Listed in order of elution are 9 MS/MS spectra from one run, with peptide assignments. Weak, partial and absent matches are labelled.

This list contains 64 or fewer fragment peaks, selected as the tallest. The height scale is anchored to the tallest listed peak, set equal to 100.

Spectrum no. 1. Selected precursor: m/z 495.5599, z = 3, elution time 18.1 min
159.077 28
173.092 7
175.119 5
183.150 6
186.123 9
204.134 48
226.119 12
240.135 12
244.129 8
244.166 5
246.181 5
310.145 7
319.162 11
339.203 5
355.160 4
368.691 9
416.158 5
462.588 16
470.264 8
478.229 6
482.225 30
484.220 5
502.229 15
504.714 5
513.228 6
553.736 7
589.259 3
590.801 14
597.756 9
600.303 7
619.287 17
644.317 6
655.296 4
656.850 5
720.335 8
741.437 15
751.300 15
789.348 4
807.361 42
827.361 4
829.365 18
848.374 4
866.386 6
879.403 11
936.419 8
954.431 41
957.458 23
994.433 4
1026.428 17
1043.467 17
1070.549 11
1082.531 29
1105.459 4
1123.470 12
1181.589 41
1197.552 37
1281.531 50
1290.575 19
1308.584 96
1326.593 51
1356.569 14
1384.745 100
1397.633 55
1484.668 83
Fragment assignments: y2 204.13; y3 319.16; y4 482.23; y5 619.29; y5²⁺ 310.15; y6 720.34; y7 807.36; y8 954.43; y9 1082.53; y10 1197.55; y11 1326.59; y12 1397.63; b2 159.08; b8 866.39; b9²⁺ 502.23; b11 1281.53; y2-H2O 186.12; y7-H2O 789.35; y8-H2O 936.42; y11-H2O 1308.58; y11-NH3²⁺ 655.30; b5-H2O 513.23; b8-H2O 848.37; precursor 1484.67; int(DK) 244.13; int(HYD) 416.16; int(DKFS) 478.23
Peptide: SAEDKFSTHYDGK
Certainty: almost certain, 99%
Close rivals: n/a
Monoisotopic mass: 1483.6579 Da
Intensity explained: 60%

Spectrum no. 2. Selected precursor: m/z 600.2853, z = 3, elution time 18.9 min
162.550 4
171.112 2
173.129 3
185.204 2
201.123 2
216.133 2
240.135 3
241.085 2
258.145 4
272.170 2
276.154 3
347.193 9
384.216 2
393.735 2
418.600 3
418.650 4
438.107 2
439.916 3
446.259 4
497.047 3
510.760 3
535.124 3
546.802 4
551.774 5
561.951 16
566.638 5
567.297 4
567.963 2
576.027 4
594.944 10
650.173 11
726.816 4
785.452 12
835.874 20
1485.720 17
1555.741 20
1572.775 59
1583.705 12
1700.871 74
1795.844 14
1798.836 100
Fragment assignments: y2 276.15; y3 347.19; y4 446.26; y7 785.45; y14 1583.71; y15²⁺ 835.87; b2 216.13; b5²⁺ 258.15; y7-H2O²⁺ 384.22; y13-H2O²⁺ 726.82; y14-H3PO4 1485.72; y15-H3PO4 1572.78; precursor 1798.84
Peptide: KSLEGSMNS(+79.97)PNKVAEK
Certainty: more likely than not, 75%
Close rivals: KSLEGS(+79.97)MNSPNKVAEK (less likely, 10%)

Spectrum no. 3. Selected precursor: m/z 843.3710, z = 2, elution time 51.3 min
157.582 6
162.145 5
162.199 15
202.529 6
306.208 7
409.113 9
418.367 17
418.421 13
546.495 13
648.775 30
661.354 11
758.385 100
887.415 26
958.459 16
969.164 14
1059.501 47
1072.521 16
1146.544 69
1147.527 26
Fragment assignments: y7 758.39; y8 887.42; y9 958.46; y10 1059.50; y11 1146.54; b4-H2O 409.11
Peptide: S(+79.97)TSALSTAEPVGQSDR
Certainty: about even, 50%
Close rivals: ST(+79.97)SALSTAEPVGQSDR (less likely, 25%); STS(+79.97)ALSTAEPVGQSDR (less likely, 15%)

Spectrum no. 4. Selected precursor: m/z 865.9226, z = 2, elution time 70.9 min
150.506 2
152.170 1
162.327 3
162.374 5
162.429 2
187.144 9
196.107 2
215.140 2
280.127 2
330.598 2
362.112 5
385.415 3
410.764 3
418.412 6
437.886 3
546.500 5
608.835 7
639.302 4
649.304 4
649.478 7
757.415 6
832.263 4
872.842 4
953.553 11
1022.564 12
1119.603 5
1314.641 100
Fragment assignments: y7 757.42; y9 953.55; y12 1314.64; b2 215.14; y10-H3PO4 1022.56; y11-H3PO4 1119.60; y12-H3PO4²⁺ 608.84; y12-NH3²⁺ 649.30; a2 187.14; int(PPS(+79.97)) 362.11
Peptide: TLSDPPS(+79.97)PVLQGPQSK
Certainty: highly likely, 90%
Close rivals: n/a
Monoisotopic mass: 1729.8288 Da
Intensity explained: 74%

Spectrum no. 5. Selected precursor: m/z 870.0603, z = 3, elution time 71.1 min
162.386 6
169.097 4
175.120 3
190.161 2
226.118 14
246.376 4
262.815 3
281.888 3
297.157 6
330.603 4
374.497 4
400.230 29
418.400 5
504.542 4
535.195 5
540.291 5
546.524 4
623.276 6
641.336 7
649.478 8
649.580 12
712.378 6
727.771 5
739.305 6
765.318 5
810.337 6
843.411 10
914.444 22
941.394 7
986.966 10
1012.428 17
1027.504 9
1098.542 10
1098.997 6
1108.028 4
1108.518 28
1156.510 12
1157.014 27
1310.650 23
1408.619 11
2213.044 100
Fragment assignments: y1 175.12; y3 400.23; y6 739.31; y7 810.34; y8 941.39; y9 1012.43; y13 1408.62; y21²⁺ 1156.51; b2 169.10; b3 297.16; y5-H3PO4 540.29; y6-H3PO4 641.34; y7-H3PO4 712.38; y8-H3PO4 843.41; y9-H3PO4 914.44; y13-H3PO4 1310.65; y18-H3PO4²⁺ 986.97; y20-H2O²⁺ 1099.00; int(PQ) 226.12; int(PNYC(+57.02)) 535.20; y21²⁺+i 1157.01
Peptide: APQPGSPNYC(+57.02)KPDALAMATAS(+79.97)PQR
Certainty: highly likely, 90%
Close rivals: n/a
Monoisotopic mass: 2607.1611 Da
Intensity explained: 51%

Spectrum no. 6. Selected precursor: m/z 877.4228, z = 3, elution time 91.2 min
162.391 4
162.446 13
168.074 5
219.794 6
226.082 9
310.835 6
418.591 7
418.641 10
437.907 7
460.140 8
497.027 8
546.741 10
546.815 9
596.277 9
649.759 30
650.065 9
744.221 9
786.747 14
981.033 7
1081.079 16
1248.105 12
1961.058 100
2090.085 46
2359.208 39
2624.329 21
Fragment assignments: y17 1961.06; y17²⁺ 981.03; y18 2090.09; y19²⁺ 1081.08; y21-NH3 2359.21
Peptide: S(+79.97)SSQAEGLQQTVHVEVAELRPER
Certainty: less likely, 25%
Close rivals: SS(+79.97)SQAEGLQQTVHVEVAELRPER (less likely, 20%); SSS(+79.97)QAEGLQQTVHVEVAELRPER (less likely, 10%)

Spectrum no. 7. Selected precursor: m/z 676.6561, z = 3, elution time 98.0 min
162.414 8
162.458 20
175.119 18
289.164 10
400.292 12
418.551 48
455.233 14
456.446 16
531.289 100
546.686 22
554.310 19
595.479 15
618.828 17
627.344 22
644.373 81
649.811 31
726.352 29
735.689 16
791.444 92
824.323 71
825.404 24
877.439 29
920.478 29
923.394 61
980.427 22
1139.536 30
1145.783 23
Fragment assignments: y1 175.12; y2 289.16; y4 531.29; y5 644.37; y6 791.44; y7 920.48; b7 824.32; b8 923.39; b9 980.43; y5-NH3 627.34; b5-H3PO4 554.31; b7-H3PO4 726.35; b11-H3PO4 1139.54
Peptide: RNS(+79.97)LTGDVGQEFIIENR
Certainty: more likely than not, 65%
Close rivals: RNSLT(+79.97)GDVGQEFIIENR (less likely, 35%)

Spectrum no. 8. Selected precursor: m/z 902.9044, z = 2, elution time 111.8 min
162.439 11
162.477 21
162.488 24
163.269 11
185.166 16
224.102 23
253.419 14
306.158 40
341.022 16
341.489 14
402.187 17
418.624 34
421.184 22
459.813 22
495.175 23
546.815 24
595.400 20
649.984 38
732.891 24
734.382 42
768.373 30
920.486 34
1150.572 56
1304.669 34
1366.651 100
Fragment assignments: y2 306.16; y3 421.18; y6 734.38; y8 920.49; y10 1150.57; y12 1366.65
Peptide: ATS(+79.97)VSETESVSLIDMR
Certainty: about even, 45%
Close rivals: AT(+79.97)SVSETESVSLIDMR (about even, 45%)

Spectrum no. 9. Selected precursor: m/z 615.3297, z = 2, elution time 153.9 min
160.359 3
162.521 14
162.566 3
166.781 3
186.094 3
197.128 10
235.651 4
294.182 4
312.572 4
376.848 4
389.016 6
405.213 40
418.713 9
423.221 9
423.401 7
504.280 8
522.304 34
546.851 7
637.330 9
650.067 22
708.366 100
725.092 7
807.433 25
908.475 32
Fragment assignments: y4 522.30; y5 637.33; y7 807.43; y8 908.48; b4 423.22; b7 708.37; b4-H2O 405.21; b5-H2O 504.28; a3 294.18
Peptide: (-17.03)-QPITVADFISR
Certainty: highly likely, 90%
Close rivals: n/a
Monoisotopic mass: 1228.6452 Da
Intensity explained: 71%

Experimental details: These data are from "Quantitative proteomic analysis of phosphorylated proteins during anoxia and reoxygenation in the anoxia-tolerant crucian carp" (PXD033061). The sample was taken from Carassius carassius. The sample: material: brain; extract: phosphopeptides (TiO2 enrichment). Proteins were subjected to digestion with trypsin. Mass spectrometer: Q Exactive.